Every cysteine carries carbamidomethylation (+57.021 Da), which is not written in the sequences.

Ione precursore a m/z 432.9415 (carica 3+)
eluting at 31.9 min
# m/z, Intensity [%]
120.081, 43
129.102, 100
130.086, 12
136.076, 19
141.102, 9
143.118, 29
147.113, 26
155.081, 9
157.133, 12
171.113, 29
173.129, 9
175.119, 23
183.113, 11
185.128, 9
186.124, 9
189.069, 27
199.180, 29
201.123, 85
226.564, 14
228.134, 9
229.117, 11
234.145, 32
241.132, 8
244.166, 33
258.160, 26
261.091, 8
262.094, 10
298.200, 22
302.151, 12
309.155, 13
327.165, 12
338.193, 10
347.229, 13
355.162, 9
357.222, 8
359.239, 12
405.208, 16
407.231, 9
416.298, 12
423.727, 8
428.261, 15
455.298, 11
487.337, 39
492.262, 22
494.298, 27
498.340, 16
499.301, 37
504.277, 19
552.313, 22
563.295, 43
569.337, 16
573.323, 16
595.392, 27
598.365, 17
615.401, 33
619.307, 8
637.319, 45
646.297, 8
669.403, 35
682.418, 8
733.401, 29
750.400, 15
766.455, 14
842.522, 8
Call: KLNVNIQALRK
Assignment confidence: 0.99
PTMs: none
Molecular formula: C57H105N19O15
Error: -0.8 ppm
Backbone bonds with an ion: 6 of 10
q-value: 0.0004
Precursor neutral mass: 1295.803 Da
Assigned peaks: [(129.102, "y(1)-H2O"), (130.086, "y(1)-NH3"), (147.113, "y(1)"), (416.298, "y(3)"), (455.298, "b(4)"), (487.337, "y(4)"), (552.313, "b(5)-NH3"), (569.337, "b(5)"), (598.365, "y(5)-NH3"), (615.401, "y(5)"), (682.418, "b(6)"), (842.522, "y(7)")]
Apparently also in the isolation window: MGIAAVM[Oxidation]R [z=2] - y(1) 175.119, b(2) 189.069, b(3) 302.151, y(4) 492.262, y(5) 563.295, y(7) 733.401

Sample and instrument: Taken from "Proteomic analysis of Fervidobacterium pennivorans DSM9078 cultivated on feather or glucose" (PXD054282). The sample was sourced from Fervidobacterium pennivorans DSM 9078. Sample conditions: strain: DSM 9078; genome: CP003260. Proteins were proteolysed with trypsin. Spectrometer: Orbitrap Exploris 480.